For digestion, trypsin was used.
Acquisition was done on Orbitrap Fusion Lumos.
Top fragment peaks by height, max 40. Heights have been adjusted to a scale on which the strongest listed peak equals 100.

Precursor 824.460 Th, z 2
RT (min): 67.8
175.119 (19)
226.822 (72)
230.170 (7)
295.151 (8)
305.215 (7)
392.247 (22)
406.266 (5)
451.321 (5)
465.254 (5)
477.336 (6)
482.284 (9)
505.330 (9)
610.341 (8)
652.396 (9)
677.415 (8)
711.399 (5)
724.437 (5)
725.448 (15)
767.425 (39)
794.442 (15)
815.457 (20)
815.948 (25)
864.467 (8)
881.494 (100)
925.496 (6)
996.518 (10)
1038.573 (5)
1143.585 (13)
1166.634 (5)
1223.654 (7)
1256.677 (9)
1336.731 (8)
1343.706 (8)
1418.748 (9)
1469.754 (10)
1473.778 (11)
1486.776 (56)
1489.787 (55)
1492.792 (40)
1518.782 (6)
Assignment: [+304.2071]-SLFDGTLQGIHR
Confidence: very high
Mods: a TMTpro tag on the N-terminus
Elemental formula: C67[13C]7H119N19[15N]2O21
Theoretical neutral mass: 1646.9065 Da
Cleavages seen: 10 of 11
Observed mass: 1646.905 Da
Residues whose order the peaks leave open: G5-T6
Fragment assignments: 881.494 is y8; 767.425 is b4; 815.948 is prec-NH3(2+); 392.247 is b1; 815.457 is prec-H2O(2+); 175.119 is y1; 1143.585 is y10; 1473.778 is b11; 996.518 is y9; 505.330 is b2; 1256.677 is y11; 482.284 is y4; 652.396 is b3; 1336.731 is b10; 864.467 is y8-NH3; 610.341 is y5; 295.151 is y2-NH3; 1223.654 is b9; 305.215 is tag ion; 477.336 is a2; 925.496 is b6; 1038.573 is b7; 1166.634 is b8; 465.254 is y4-NH3